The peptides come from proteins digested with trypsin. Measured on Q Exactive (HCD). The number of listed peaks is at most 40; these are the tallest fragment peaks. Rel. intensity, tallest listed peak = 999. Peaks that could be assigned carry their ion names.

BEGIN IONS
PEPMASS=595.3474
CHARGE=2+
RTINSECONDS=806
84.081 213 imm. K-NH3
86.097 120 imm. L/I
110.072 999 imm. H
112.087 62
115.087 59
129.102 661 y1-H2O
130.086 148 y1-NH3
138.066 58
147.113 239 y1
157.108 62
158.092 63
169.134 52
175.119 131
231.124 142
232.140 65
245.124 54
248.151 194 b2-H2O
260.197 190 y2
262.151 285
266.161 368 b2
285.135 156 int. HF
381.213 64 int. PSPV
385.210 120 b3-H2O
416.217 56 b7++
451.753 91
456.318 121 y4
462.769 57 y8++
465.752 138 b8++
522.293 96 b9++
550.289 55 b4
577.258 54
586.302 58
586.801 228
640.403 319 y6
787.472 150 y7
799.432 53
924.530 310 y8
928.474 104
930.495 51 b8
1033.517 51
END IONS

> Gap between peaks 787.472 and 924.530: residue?
The spacing of 137.058 matches histidine (H), whose residue mass is 137.059.

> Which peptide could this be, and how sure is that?
HKHFPSPVLK (99%)

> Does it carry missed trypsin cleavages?
The chain stayed uncut after K2, which makes 1.